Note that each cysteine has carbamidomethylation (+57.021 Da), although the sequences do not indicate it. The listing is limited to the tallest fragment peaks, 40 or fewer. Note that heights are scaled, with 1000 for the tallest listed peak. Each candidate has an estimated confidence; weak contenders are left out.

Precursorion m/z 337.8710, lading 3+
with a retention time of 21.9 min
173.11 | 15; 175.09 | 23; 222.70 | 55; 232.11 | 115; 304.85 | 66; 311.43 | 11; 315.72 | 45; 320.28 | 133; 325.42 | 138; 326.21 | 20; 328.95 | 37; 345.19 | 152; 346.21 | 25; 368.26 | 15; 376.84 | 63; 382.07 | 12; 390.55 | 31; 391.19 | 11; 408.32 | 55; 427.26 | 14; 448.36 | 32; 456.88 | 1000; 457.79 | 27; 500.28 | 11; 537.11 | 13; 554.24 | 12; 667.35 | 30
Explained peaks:
y1: 175.09
y2: 232.11
y3: 345.19
y7++: 408.32
y8++: 456.88
y8+++: 304.85
b5: 554.24
b6: 667.35
b6-H2O++: 325.42
Likeliest peptide: VPKDNLIGR
Probability correct: 0.99
Next best: none in contention
Modified residues: none
Chemical formula: C44H78N14O13
Precursor mass error: +3.8 ppm
Share of listed intensity explained: 74%
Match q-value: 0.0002
Protein: Probable acyl-CoA dehydrogenase FadE10 (fadE10, P9WQF7)
Residues the ladder does not order: K3-N5

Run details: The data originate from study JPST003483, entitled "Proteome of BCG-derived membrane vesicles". Sample from Mycobacterium tuberculosis variant bovis BCG. Vesicle proteins (10 µg) separated by 12% SDS-PAGE, Coomassie stained, 4 gel pieces per lane excised, reduced, alkylated, trypsin in-gel digested; nanoLC-MS/MS on Orbitrap Velos Pro with Advance UHPLC. Conditions of this sample: strain: BCG; material: membrane vesicles; extract: SDS-PAGE in-gel tryptic digest. Digest: trypsin. The mass spectrometer used for acquisition was LTQ Orbitrap Velos Pro. Fragment m/z values are accurate only to about 0.5.